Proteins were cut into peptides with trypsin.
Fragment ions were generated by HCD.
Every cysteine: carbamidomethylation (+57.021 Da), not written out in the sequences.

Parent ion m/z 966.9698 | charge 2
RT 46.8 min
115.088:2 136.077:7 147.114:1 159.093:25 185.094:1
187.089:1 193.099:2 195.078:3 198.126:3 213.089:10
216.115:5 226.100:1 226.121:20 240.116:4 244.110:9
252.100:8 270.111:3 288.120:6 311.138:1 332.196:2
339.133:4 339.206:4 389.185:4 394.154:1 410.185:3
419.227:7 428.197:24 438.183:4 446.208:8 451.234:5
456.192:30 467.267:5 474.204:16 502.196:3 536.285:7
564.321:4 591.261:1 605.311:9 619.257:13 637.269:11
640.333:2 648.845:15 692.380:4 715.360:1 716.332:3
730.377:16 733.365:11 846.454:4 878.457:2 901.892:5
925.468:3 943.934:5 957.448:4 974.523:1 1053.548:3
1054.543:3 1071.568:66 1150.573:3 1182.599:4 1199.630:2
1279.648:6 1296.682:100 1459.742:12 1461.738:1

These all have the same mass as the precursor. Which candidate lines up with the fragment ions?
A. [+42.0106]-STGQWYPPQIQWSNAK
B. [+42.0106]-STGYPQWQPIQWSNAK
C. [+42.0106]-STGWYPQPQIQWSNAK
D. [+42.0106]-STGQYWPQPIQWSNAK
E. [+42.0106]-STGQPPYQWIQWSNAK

Choose C, [+42.0106]-STGWYPQPQIQWSNAK. The matched b and y ions number 10 for A, 9 for B, 17 for C, 9 for D and 7 for E.

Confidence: high, 99%
Fragment annotation: imm. Y 136.077, y1 147.114, imm. W 159.093, internal PQ-CO 198.126, b2-H2O 213.089, internal GW-CO 216.115, internal PQ 226.121, internal GW 244.110, b3-H2O 270.111, b3 288.120, y3 332.196, internal PQI 339.206, internal YPQ 389.185, y4 419.227, a4 446.208, internal PQPQ 451.234, b4-H2O 456.192, internal QPQI 467.267, b4 474.204, y9 2+ 536.285, internal PQPQI 564.321, y5 605.311, b5-H2O 619.257, b5 637.269, y11-NH3 2+ 640.333, y11 2+ 648.845, internal PQPQIQ 692.380, y6-H2O 715.360, y12 2+ 730.377, y6 733.365, y7 846.454, y8 974.523, y9-NH3 1054.543, y9 1071.568, y10-NH3 1182.599, y10 1199.630, y11-NH3 1279.648, y11 1296.682, y12 1459.742